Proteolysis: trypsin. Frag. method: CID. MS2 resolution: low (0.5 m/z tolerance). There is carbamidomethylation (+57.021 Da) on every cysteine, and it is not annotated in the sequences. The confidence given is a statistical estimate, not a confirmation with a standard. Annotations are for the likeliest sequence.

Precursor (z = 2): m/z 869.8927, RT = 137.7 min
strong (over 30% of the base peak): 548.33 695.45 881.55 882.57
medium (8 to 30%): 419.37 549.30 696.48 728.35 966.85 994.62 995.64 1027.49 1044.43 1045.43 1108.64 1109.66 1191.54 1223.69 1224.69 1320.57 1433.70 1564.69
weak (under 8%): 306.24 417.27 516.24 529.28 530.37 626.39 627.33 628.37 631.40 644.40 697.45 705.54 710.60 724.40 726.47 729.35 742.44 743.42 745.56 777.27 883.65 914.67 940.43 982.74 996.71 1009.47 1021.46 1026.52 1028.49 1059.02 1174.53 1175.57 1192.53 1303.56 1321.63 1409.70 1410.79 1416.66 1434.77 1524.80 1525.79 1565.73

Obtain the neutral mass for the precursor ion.
It is 1737.771 Da, since (m/z − 1.00728) × 2 gives that value.

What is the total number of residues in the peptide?
Number of residues: 14.

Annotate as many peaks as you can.
306.24	y2
419.37	y3
548.33	y4
695.45	y5
881.55	y6
994.62	y7
1108.64	y8
1223.69	y9
1409.70	y11
705.54	y11^2
1524.80	y12
516.24	b5
631.40	b6
1044.43	b9
1191.54	b10
1320.57	b11
1433.70	b12
1564.69	b13
728.35	b7-17
1026.52	b9-18
1027.49	b9-17
1174.53	b10-17
1303.56	b11-17
1416.66	b12-17
549.30	y4 isotope
696.48	y5 isotope
729.35	b7-17 isotope
882.57	y6 isotope
995.64	y7 isotope
1028.49	b9-17 isotope
1045.43	b9 isotope
1109.66	y8 isotope
1175.57	b10-17 isotope
1192.53	b10 isotope
1224.69	y9 isotope
1321.63	b11 isotope
1410.79	y11 isotope
1434.77	b12 isotope
1525.79	y12 isotope
1565.73	b13 isotope

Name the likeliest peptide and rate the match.
DVDGEDNLWFELMR (very high)

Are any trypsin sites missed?
Zero.

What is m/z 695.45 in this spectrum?
The peak at m/z 695.45 comes from y5, that is, the last 5 residues (FELMR), charge 1+.

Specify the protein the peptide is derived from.
Protein glutaminase domain-containing protein (Bd2842, Q6MJD7, Bdellovibrio bacteriovorus), residues 242 to 255.